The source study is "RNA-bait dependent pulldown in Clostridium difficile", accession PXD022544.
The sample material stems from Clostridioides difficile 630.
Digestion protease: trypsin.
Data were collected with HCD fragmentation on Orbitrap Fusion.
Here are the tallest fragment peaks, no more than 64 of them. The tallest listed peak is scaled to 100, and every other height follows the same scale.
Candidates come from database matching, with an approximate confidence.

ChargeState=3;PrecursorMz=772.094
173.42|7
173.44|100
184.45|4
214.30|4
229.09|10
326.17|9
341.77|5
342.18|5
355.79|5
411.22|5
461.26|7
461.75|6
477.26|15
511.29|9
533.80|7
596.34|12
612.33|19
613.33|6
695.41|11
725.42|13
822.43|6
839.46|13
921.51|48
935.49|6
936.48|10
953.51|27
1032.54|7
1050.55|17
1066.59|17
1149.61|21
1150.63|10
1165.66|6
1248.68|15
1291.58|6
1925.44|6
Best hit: [+42.0106]-KAQELINNIVVEPEVGKTYK
ID confidence: high
Mods: acetylation on the N-terminus
Formula: C104H172N26O33
Calculated mass: 2313.2580 Da
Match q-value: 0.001
Measured neutral mass: 2313.260 Da
Order taken from the database: K1-L5, P13-E14, G16-K17, T18-K20
Fragment annotation: y8 (921.51), b8 (953.51), y10 (1149.61), b5 (612.33), b9 (1066.59), y9 (1050.55), b8(2+) (477.26), y11 (1248.68), b6 (725.42), b7 (839.46), y5 (596.34), y6 (695.41), b8-NH3 (936.48), NN internal (229.09), VEP internal (326.17), PEVGK internal (511.29), y8(2+) (461.26), b9(2+) (533.80), y9-H2O (1032.54), b7-NH3 (822.43), b10 (1165.66), b8-H2O (935.49), y3 (411.22), INN internal (342.18)